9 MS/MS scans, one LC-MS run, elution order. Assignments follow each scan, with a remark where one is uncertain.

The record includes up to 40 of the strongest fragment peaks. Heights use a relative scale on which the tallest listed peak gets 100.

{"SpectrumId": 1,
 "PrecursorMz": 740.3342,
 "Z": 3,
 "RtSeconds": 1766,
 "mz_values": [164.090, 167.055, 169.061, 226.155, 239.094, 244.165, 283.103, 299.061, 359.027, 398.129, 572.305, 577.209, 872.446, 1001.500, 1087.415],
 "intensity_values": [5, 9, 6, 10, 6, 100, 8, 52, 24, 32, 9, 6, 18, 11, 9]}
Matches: {"EGNDLYHEM(ox)IESNVNVDPK": "tentative"}
Measured neutral mass: 2217.981 Da
Peak annotations: 244.165 = y2, 572.305 = y5, 872.446 = y8, 1001.500 = y9, 226.155 = y2-18, 169.061 = b2-18, 283.103 = b3-18, 398.129 = b4-18, 1087.415 = b9-18, 577.209 = internal YHEM(ox)

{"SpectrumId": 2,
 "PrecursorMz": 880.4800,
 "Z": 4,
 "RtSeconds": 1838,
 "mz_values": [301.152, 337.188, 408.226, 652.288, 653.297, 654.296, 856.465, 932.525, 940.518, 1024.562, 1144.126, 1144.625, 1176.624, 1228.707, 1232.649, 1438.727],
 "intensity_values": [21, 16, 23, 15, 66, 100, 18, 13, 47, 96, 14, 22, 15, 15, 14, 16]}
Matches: {"TQAPAAKVEPAPAPAAPAPAPAPAKAPEPAAAAPEPVK": "tentative"}
Measured neutral mass: 3517.891 Da
Peak annotations: 1176.624 = y12, 856.465 = y18^2+, 940.518 = y20^2+, 1024.562 = y22^2+, 1144.126 = y25^2+, 301.152 = b3, 932.525 = y10-18, 337.188 = internal PAPA, 408.226 = internal PAPAA, 1144.625 = y25^2+ iso1

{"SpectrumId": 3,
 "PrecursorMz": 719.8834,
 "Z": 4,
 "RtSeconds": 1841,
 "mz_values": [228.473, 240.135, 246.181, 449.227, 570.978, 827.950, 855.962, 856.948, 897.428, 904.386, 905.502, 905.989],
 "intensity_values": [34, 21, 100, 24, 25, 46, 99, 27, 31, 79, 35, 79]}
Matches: {"EKPQEGEVVAVGPGARNDKGDVVALDVK": "tentative"}
Measured neutral mass: 2875.504 Da
Peak annotations: 246.181 = y2, 855.962 = y17^2+, 570.978 = y17^3+, 905.502 = y18^2+, 897.428 = b8, 449.227 = b8^2+, 240.135 = b2-18

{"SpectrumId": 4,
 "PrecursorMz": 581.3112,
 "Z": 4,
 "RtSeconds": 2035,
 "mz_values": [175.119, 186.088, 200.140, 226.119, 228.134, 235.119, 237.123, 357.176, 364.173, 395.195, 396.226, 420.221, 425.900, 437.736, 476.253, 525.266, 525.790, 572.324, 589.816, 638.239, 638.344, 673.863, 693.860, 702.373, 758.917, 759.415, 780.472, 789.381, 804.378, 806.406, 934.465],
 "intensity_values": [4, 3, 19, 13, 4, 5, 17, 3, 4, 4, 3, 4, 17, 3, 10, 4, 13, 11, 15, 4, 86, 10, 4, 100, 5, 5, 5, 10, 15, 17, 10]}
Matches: {"TYKVEANIGAPQVAYRESLGR": "fairly confident"}
Theoretical neutral mass: 2321.2128 Da
Share of listed intensity explained: 86%
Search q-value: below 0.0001
Measured neutral mass: 2321.216 Da
Peak annotations: 175.119 = y1, 476.253 = y8^2+, 525.790 = y9^2+, 589.816 = y10^2+, 638.344 = y11^2+, 425.900 = y11^3+, 673.863 = y12^2+, 702.373 = y13^2+, 758.917 = y14^2+, 806.406 = b7, 934.465 = y8-17, 693.860 = y13-17^2+, 789.381 = b7-17, 395.195 = b7-17^2+, 237.123 = a2, 186.088 = internal AN, 200.140 = internal NI-28, 226.119 = internal PQ, 228.134 = internal NI, 396.226 = internal APQV, 759.415 = y14^2+ iso1

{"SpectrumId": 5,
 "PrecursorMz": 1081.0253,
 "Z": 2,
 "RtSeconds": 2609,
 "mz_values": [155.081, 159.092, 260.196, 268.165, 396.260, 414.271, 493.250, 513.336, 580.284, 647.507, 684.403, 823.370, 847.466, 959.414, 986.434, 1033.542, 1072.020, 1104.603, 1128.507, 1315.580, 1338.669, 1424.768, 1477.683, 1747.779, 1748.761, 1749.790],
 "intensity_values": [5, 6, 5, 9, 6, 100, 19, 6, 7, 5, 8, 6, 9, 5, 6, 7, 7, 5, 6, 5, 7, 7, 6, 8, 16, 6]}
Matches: {"VGAQHSQDYAAWYGNVPGLK": "confident"}
Theoretical neutral mass: 2160.0389 Da
Share of listed intensity explained: 81%
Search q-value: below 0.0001
Measured neutral mass: 2160.036 Da
Peak annotations: 260.196 = y2, 414.271 = y4, 513.336 = y5, 684.403 = y7, 847.466 = y8, 1033.542 = y9, 1338.669 = y12, 493.250 = b5, 580.284 = b6, 823.370 = b8, 986.434 = b9, 1128.507 = b11, 1747.779 = b16, 396.260 = y4-18, 1072.020 = prec-18^2+, 155.081 = internal PG, 268.165 = internal PGL, 159.092 = W immonium

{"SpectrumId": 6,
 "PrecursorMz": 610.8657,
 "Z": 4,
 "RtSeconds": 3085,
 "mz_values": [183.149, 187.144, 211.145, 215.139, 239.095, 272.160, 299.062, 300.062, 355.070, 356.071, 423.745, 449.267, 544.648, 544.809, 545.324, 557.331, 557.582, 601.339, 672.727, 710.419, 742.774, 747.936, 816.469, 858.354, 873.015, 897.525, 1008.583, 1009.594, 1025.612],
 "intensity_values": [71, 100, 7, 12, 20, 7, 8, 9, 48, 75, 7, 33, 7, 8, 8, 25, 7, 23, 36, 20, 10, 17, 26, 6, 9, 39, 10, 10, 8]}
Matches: {"TLPIGTIIHNIELKPAKGGQIAR": "fairly confident"}
Theoretical neutral mass: 2439.4326 Da
Share of listed intensity explained: 70%
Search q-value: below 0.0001
Measured neutral mass: 2439.434 Da
Peak annotations: 601.339 = y6, 897.525 = y9, 449.267 = y9^2+, 1025.612 = y10, 747.936 = y14^2+, 816.469 = y15^2+, 544.648 = y15^3+, 873.015 = y16^2+, 1008.583 = y19^2+, 672.727 = y19^3+, 710.419 = y20^3+, 742.774 = y21^3+, 557.331 = y21^4+, 215.139 = b2, 187.144 = a2, 183.149 = internal LP-28, 211.145 = internal LP, 272.160 = internal IGT, 557.582 = y21^4+ iso1

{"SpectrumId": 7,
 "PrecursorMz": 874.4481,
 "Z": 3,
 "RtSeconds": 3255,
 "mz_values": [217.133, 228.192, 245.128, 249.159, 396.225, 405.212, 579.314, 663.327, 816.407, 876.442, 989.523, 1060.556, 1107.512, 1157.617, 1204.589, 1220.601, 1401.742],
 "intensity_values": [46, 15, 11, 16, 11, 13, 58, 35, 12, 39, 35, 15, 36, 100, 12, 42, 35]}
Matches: {"LYQMAQKDELPFPAINVNDSVTK": "fairly confident"}
Theoretical neutral mass: 2620.3207 Da
Share of listed intensity explained: 93%
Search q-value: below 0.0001
Measured neutral mass: 2620.322 Da
Peak annotations: 663.327 = y6, 876.442 = y8, 989.523 = y9, 1060.556 = y10, 1157.617 = y11, 579.314 = y11^2+, 1401.742 = y13, 405.212 = b3, 1107.512 = b9, 1220.601 = b10, 249.159 = a2, 217.133 = internal PF-28, 245.128 = internal PF, 396.225 = internal PAIN

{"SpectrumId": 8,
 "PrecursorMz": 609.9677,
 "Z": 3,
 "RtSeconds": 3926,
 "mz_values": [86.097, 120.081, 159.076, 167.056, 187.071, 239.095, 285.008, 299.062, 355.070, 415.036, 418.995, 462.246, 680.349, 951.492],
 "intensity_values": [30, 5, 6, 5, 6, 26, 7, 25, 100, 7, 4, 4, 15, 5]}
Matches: {"GESTSTNSIASIFAWTR": "fairly confident"}
Theoretical neutral mass: 1826.8799 Da
Share of listed intensity explained: 29%
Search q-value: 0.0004
Measured neutral mass: 1826.881 Da
Peak annotations: 462.246 = y3, 680.349 = y5, 951.492 = y8, 187.071 = b2, 159.076 = a2, 86.097 = L/I immonium, 120.081 = F immonium

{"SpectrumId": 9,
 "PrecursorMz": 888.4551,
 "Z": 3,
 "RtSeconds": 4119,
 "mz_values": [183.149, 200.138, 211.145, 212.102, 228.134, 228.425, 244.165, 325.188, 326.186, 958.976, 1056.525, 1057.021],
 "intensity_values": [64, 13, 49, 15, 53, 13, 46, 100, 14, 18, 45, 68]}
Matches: {"INPLNPVDLVIDHSVM(ox)VDNFGNPK": "tentative"}
Measured neutral mass: 2662.343 Da
Peak annotations: 244.165 = y2, 1056.525 = y19^2+, 228.134 = b2, 325.188 = b3, 200.138 = a2, 183.149 = internal PL-28, 211.145 = internal PL, 212.102 = internal NP, 1057.021 = y19^2+ iso1

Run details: Organism: Caulobacter vibrioides. Sample details: strain: NA1000 derivative; material: cells; extract: anti-FLAG co-immunoprecipitation after formaldehyde crosslinking. Digestion was done with trypsin. Which instrument and fragmentation? Q Exactive Plus and HCD.